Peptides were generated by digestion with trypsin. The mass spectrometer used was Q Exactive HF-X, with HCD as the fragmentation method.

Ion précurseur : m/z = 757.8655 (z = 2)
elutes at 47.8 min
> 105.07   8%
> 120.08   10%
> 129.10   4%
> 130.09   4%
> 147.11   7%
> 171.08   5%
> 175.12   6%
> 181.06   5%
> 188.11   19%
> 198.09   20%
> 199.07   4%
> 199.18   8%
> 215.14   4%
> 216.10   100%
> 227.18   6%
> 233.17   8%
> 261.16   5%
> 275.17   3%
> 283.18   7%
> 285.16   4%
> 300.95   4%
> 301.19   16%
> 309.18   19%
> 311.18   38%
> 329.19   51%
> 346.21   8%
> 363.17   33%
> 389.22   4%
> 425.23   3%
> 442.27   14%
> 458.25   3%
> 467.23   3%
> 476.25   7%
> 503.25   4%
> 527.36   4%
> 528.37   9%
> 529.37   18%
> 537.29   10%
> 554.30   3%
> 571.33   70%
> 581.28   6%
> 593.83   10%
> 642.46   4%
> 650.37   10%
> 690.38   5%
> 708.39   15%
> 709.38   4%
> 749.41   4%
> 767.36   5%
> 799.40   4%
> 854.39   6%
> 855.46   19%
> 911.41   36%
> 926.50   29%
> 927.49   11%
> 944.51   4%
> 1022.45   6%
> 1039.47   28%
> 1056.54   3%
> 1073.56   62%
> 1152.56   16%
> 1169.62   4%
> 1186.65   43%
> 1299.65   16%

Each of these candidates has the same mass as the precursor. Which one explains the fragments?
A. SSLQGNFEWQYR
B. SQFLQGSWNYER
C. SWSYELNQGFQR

Answer: B
Counting the matched b and y ions gives 1 for A, 10 for B and 1 for C.

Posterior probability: 0.99
Identified fragments: 175.12 is y(1); 467.23 is y(3); 581.28 is y(4); 767.36 is y(5); 854.39 is y(6); 911.41 is y(7); 1039.47 is y(8); 1152.56 is y(9); 216.10 is b(2); 363.17 is b(3); 476.25 is b(4); 1022.45 is y(8)-NH3; 198.09 is b(2)-H2O; 199.07 is b(2)-NH3; 458.25 is b(4)-H2O; 188.11 is a(2); 389.22 is int QFL; 120.08 is F immonium
Further peaks fit a co-eluting peptide: NTIIFAFHPQAQK, 2+, precursor 757.92. Ions: 147.11 is y(1); 275.17 is y(2); 329.19 is b(3); 346.21 is y(3); 442.27 is b(4); 571.33 is y(5); 708.39 is y(6); 855.46 is y(7); 926.50 is y(8); 944.51 is b(8); 1073.56 is y(9); 1169.62 is b(10); 1186.65 is y(10)